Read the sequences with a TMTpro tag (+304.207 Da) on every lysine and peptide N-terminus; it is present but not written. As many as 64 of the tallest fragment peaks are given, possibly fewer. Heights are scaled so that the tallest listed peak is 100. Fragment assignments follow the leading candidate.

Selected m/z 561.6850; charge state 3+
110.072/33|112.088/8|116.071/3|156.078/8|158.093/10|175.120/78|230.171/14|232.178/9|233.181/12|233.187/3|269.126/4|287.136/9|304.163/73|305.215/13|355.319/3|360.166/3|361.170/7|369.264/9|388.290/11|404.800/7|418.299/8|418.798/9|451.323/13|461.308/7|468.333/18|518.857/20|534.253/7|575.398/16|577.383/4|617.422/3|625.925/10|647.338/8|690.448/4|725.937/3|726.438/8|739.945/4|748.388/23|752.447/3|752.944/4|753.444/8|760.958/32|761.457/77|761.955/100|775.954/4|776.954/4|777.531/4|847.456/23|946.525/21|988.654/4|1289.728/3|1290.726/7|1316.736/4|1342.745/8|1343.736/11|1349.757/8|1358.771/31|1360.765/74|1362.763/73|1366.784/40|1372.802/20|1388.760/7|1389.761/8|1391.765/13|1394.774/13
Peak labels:
  175.120 y_1 +R
  304.163 y_2 +E
  534.253 y_4 +TE
  647.338 y_5 +L
  748.388 y_6 +T
  847.456 y_7 +V
  946.525 y_8 +V
  369.264 b_1^2 +K
  418.798 b_2^2 +V
  468.333 b_3^2 +V
  518.857 b_4^2 +T
  575.398 b_5^2 +L
  625.925 b_6^2 +T
  690.448 b_7^2 +E
  158.093 y_1-17
  287.136 y_2-17
  112.088 immonium R-17
  305.215 intact tag
Possible sequences:
* KVVTLTEER | 99%
Precursor error: +6.4 ppm
Bonds covered: 8 of 8
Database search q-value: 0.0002
Protein: Cytochrome c oxidase subunit 4 isoform 2, mitochondrial (Cox4i2, Q91W29)
Neutral mass: 1682.033 Da

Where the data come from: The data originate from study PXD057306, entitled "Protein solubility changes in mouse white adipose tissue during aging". Species: Mus musculus. The digestion used trypsin. Which instrument and fragmentation? Q Exactive HF and HCD.